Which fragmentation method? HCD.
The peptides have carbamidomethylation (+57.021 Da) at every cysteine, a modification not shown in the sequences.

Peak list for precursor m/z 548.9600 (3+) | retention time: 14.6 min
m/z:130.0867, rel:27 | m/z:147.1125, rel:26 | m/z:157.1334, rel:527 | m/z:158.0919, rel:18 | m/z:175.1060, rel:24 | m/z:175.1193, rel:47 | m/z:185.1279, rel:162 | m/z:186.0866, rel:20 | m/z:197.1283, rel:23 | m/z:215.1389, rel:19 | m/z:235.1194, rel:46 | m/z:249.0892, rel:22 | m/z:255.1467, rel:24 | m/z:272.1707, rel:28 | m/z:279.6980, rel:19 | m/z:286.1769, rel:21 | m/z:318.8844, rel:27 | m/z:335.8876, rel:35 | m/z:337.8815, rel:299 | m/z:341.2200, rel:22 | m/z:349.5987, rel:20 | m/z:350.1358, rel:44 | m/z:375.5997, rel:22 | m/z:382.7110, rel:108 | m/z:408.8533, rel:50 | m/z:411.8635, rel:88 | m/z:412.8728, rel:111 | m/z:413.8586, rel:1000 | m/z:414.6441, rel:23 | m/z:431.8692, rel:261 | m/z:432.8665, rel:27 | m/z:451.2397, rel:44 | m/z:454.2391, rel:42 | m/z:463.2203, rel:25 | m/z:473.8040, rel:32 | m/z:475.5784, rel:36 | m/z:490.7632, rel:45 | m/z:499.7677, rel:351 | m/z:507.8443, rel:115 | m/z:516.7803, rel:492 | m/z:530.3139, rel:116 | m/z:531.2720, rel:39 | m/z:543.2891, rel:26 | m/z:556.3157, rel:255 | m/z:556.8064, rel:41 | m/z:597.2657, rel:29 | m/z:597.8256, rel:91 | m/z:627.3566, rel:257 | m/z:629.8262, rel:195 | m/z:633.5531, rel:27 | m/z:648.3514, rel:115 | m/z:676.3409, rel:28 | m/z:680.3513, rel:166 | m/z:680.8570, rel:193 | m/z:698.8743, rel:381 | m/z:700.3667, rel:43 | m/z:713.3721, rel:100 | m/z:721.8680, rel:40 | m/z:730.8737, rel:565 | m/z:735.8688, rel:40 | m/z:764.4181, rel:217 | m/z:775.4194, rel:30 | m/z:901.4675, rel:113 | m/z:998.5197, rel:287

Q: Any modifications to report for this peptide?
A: Yes. Mods: oxidation on M5.

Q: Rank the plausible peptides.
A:
#1 ALTTM[+15.9949]LPHHAGLNPR (99%)

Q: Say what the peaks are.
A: a2 157.1334, y1-NH3 158.0919, y1 175.1193, b2 185.1279, internal-LT-H2O 197.1283, internal-LT 215.1389, internal-PH 235.1194, internal-TM[+15.9949] 249.0892, y2-NH3 255.1467, y2 272.1707, b3 286.1769, internal-TTM[+15.9949] 350.1358, y7++ 382.7110, y8++ 451.2397, internal-LTTM[+15.9949] 463.2203, y9++ 499.7677, parent-NH3+++ 543.2891, y5 556.3157, y11-CH4SO++ 597.8256, y6 627.3566, y11++ 629.8262, y12-CH4SO++ 648.3514, y12++ 680.3513, y12++ 13C 680.8570, y13-CH4SO++ 698.8743, y13-H2O++ 721.8680, y13++ 730.8737, b14++ 735.8688, y7 764.4181, y8 901.4675, y9 998.5197

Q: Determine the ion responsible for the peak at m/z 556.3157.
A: m/z 556.3157 = y5; the last 5 residues (GLNPR), charge 1+.

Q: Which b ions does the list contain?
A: b2, b3 and b14.

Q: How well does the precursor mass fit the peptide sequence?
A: The expected m/z is 548.9595, making the error +1.0 ppm.